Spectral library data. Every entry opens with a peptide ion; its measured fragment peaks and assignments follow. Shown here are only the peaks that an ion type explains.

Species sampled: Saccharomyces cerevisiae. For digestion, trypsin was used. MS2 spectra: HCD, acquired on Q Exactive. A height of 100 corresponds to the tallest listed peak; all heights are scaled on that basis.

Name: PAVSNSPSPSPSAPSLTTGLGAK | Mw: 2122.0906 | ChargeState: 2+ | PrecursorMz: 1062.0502
m/z | intensidade | atribuição
---: | ---: | ---:
147.113 | 6 | y1
169.097 | 47 | b2
185.092 | 7 | int(SP)
202.082 | 6 | int(SN)
218.149 | 4 | y2
238.117 | 7 | int(PSA-H2O)
240.170 | 7 | a3
256.129 | 7 | int(PSA)
268.165 | 34 | b3
275.170 | 22 | y3
289.113 | 13 | int(SNS)
337.187 | 11 | b4-H2O
355.196 | 19 | b4
388.183 | 6 | int(VSNS)
445.274 | 23 | y5
451.229 | 6 | b5-H2O
452.209 | 6 | b5-NH3
469.239 | 15 | b5
528.273 | 7 | a6
538.259 | 34 | b6-H2O
539.245 | 34 | b6-NH3
546.324 | 26 | y6
556.272 | 33 | b6
600.336 | 13 | y13^2+
647.371 | 27 | y7
692.376 | 6 | y15^2+
722.341 | 5 | b8-H2O
723.331 | 6 | b8-NH3
740.354 | 18 | b8
784.413 | 17 | y17^2+
827.937 | 6 | y18^2+
906.429 | 5 | b10-H2O
924.438 | 15 | b10
926.537 | 6 | y10-H2O
944.537 | 100 | y10
1015.585 | 20 | y11
1053.547 | 17 | parent-NH3^2+
1102.619 | 6 | y12
1161.552 | 5 | b13-H2O
1179.560 | 14 | b13
1199.659 | 80 | y13
1286.701 | 11 | y14
1383.749 | 81 | y15
1470.772 | 18 | y16
1549.807 | 11 | y17-H2O
1567.830 | 99 | y17
1654.851 | 19 | y18
1855.939 | 4 | y20
Probability correct: 0.99

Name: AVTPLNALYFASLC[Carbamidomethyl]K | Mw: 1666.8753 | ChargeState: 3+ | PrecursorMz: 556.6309
m/z | intensidade | atribuição
---: | ---: | ---:
120.081 | 73 | imm(F)
129.102 | 11 | y1-H2O
130.086 | 4 | y1-NH3
133.043 | 11 | imm(C(cam))
136.075 | 100 | imm(Y)
143.117 | 87 | a2
147.112 | 14 | y1
171.112 | 55 | b2
173.128 | 5 | int(VT-CO)
183.148 | 24 | int(PL-CO)
199.107 | 8 | int(TP)
201.123 | 8 | int(VT)
211.143 | 22 | int(PL)
228.134 | 5 | int(LN)
254.149 | 12 | b3-H2O
272.158 | 19 | b3
274.121 | 4 | int(LC[Carbamidomethyl])
283.142 | 24 | int(YF-CO)
289.132 | 14 | y2-H2O
299.171 | 14 | int(LNA)
307.143 | 94 | y2
311.137 | 12 | int(YF)
312.190 | 8 | int(TPL)
325.186 | 53 | int(PLN)
396.224 | 41 | int(PLNA)
420.226 | 29 | y3
426.235 | 8 | int(TPLN)
464.283 | 8 | b5-H2O
507.257 | 70 | y4
560.286 | 5 | y5-H2O
578.294 | 85 | y5
596.338 | 11 | b6
649.363 | 24 | b7-H2O
650.356 | 15 | b7-NH3
667.378 | 18 | b7
672.371 | 5 | int(PLNALY)
725.364 | 92 | y6
762.447 | 10 | b8-H2O
780.464 | 11 | b8
888.426 | 73 | y7
1001.511 | 18 | y8
1072.549 | 5 | y9
1186.595 | 16 | y10
Probability correct: 0.99